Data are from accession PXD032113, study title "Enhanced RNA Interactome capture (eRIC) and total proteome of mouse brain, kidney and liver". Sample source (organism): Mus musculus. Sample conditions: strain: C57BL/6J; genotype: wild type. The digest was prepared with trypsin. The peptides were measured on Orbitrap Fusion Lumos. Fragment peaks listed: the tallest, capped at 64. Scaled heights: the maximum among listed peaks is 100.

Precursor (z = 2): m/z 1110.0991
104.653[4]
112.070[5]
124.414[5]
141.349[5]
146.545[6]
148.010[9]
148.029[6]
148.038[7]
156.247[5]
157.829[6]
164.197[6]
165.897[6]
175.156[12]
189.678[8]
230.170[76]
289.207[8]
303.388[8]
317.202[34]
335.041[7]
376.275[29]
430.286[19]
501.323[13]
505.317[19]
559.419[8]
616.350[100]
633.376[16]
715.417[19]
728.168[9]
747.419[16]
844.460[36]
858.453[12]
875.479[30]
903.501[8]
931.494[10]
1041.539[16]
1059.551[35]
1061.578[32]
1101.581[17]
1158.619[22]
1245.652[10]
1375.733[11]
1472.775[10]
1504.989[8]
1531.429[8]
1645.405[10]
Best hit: [TMT6plex]-SLADVESQVSVQNQEK[TMT6plex]
Confidence: 99%
Mods: a TMT 6/10/11-plex tag on the N-terminus and a TMT 6/10/11-plex tag on K16
Calculated monoisotopic mass: 2218.1847 Da
Protein match: Golgb1 protein (Golgb1, B2RWW2)
Protein positions: 1508-1523
Species: Mus musculus
Observed mass: 2218.184 Da
Ions assigned:
230.170 intact tag
289.207 a1
317.202 b1
376.275 y1
430.286 b2
501.323 b3
505.317 y2
616.350 b4
633.376 y3
715.417 b5
747.419 y4
844.460 b6
858.453 y5-NH3
875.479 y5
903.501 a7
931.494 b7
1041.539 b8-H2O
1059.551 b8
1061.578 y7
1101.581 p-NH3++
1158.619 b9
1245.652 b10
1375.733 y10
1472.775 b12